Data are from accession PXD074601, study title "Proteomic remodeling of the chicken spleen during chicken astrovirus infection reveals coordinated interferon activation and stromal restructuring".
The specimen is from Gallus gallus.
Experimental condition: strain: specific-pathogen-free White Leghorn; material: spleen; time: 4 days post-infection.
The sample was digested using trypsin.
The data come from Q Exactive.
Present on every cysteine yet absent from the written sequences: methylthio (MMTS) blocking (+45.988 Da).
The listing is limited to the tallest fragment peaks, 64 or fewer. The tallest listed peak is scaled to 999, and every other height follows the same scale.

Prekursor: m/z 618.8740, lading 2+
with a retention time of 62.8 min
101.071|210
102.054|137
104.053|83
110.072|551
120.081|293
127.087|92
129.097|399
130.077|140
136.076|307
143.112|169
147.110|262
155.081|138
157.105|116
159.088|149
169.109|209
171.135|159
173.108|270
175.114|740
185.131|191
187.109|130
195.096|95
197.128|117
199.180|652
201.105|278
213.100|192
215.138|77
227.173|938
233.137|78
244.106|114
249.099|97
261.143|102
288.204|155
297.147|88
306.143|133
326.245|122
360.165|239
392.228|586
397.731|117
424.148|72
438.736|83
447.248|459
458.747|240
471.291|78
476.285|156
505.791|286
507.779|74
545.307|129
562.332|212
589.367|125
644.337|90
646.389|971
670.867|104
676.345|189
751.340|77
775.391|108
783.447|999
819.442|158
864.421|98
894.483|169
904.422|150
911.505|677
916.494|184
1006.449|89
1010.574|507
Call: LLVQHGLSTLR
Match probability: 99%
Mods: none
Formula: C55H97N17O15
Error: -1.3 ppm
Explained intensity: 52%
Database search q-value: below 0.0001
Residues whose order the peaks leave open: S8-T9, L10-R11
Assigned peaks: 783.447 y7; 646.389 y6; 227.173 b2; 911.505 y8; 199.180 a2; 392.228 y7 2+; 110.072 imm. H; 1010.574 y9; 447.248 y8-H2O 2+; 505.791 y9 2+; 562.332 y10 2+; 101.071 imm. Q; 894.483 y8-NH3; 476.285 y4; 288.204 y2; 589.367 y5; 326.245 b3; 197.128 internal TL-H2O; 215.138 internal TL